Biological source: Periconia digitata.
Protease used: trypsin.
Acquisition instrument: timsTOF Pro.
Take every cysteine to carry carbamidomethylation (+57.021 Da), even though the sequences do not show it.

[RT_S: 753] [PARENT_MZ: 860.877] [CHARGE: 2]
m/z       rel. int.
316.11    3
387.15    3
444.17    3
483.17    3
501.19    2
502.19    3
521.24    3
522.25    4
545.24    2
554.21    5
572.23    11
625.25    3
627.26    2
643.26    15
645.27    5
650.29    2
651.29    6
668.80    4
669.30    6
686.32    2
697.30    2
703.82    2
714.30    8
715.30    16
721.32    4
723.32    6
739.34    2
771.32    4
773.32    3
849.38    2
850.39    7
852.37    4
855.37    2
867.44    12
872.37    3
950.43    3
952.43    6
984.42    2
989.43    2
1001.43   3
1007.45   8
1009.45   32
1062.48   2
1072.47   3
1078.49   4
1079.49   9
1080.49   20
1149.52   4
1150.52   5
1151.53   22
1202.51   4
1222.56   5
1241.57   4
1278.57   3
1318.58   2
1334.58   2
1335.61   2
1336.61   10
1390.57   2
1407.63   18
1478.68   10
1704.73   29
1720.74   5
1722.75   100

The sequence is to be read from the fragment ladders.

The precursor m/z of 860.877 at charge 2+ translates to a neutral mass of 1719.739 Da.

y ions in order from the C-terminus, measured from water plus a proton (19.018):
y? 521.24: +502.22 = an unread stretch
y? 650.29: +129.05 = E
y? 721.32: +71.03 = A
y? 849.38: +128.06 = Q
y? 950.43: +101.05 = T
y? 1007.45: +57.02 = G
y? 1078.49: +71.04 = A
y? 1149.52: +71.03 = A
From the last y ion to the whole peptide (MH+): 571.23 = an unread stretch

Series: b; read from: N-terminus; start: a proton (1.007):
b? 316.11: +315.10 = a gap that could be E + W
b? 387.15: +71.04 = A
b? 501.19: +114.04 = a mass that would fit N, or G + G
b? 572.23: +71.04 = A
b? 643.26: +71.03 = A
b? 714.30: +71.04 = A
b? 771.32: +57.02 = G
b? 872.37: +101.05 = T

Partial sequence: [gap 315.10]A[gap 114.04]AAAGTQAE[gap 502.22].

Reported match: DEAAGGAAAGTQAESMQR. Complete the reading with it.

315.10 = DEA (calculated 315.107)
114.04 = GG (calculated 114.043)
502.22 = SMQR (calculated 502.232)
The whole peptide comes to 1719.748 Da, against 1719.739 measured.

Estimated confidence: near certain
Peaks accounted for: 521.24 = y4 | 650.29 = y5 | 721.32 = y6 | 849.38 = y7 | 950.43 = y8 | 1007.45 = y9 | 1078.49 = y10 | 1149.52 = y11 | 316.11 = b3 | 387.15 = b4 | 501.19 = b6 | 572.23 = b7 | 643.26 = b8 | 714.30 = b9 | 771.32 = b10 | 872.37 = b11 | 989.43 = y9-H2O | 483.17 = b6-H2O | 554.21 = b7-H2O | 625.25 = b8-H2O | 1720.74 = prec | 1150.52 = y11 isotope